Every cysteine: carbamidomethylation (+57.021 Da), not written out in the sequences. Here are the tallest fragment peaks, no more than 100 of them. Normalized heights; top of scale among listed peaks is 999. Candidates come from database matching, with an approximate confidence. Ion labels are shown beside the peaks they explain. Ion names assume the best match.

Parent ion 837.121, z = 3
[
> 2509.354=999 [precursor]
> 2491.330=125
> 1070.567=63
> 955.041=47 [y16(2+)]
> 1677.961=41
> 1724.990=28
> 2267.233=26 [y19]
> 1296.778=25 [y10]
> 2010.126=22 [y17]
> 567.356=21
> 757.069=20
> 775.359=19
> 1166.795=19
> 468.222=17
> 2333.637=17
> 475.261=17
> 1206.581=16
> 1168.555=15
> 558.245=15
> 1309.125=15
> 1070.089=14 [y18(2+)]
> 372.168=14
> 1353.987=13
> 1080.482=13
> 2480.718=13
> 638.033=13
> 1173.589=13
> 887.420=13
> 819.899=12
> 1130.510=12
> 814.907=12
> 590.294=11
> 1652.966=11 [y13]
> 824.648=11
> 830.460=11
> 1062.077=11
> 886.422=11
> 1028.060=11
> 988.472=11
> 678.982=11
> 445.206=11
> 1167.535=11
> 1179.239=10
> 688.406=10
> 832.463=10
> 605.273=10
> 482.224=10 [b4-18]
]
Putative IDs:
  ELQETNAALQDVRELLRQQVR [90%]
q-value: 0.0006
Protein match: Cartilage oligomeric matrix protein (COMP, P49747)
Residues: 37-57
Observed mass: 2508.341 Da
Order not shown by the fragments: E1-L2, N6-A8, L9-D11, V12-R21

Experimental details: In terms of species, the sample is from Homo sapiens. Cleaved with trypsin. Instrument | timsTOF Pro. Multiply charged fragments may be listed at their singly charged m/z, since the data were charge-deconvoluted.